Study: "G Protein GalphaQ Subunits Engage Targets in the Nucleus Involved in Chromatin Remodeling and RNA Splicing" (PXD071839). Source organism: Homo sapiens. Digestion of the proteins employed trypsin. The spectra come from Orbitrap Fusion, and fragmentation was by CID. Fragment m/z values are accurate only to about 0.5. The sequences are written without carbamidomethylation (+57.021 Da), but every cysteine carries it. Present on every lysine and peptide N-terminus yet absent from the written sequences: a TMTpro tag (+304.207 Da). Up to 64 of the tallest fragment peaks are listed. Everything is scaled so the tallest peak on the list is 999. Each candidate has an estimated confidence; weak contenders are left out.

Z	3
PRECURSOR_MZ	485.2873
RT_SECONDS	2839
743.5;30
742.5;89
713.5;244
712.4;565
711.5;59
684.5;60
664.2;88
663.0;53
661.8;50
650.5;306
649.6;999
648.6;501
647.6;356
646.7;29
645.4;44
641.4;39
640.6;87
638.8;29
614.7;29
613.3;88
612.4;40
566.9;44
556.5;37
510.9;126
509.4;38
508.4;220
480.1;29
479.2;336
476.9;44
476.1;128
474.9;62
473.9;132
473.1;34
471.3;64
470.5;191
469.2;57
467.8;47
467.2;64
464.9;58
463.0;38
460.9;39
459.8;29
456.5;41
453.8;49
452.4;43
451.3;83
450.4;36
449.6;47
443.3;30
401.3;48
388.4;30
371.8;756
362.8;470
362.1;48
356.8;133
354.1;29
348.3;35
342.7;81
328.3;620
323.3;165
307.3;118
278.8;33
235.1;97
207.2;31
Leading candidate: GGHGVPHGK
Probability: 99%
Runners-up: none close
Modifications: only the fixed ones; Elemental formula: C52[13C]14H106N16[15N]4O16; Theoretical neutral mass: 1452.8447 Da; Backbone bonds with an ion: 5 of 8; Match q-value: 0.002
Peak labels: 371.8 [y4 2+]; 712.4 [b5]; 479.2 [precursor-H2O 3+]; 713.5 [b5 isotope]; 508.4 [y2]; 323.3 [y3 2+]; 356.8 [b5 2+]; 473.9 [b7 2+]; 307.3 [b4 2+]; 742.5 [y4]; 613.3 [b4]; 451.3 [y1]; 401.3 [b2-H2O]; 645.4 [y3]; 509.4 [y2 isotope]; 743.5 [y4 isotope]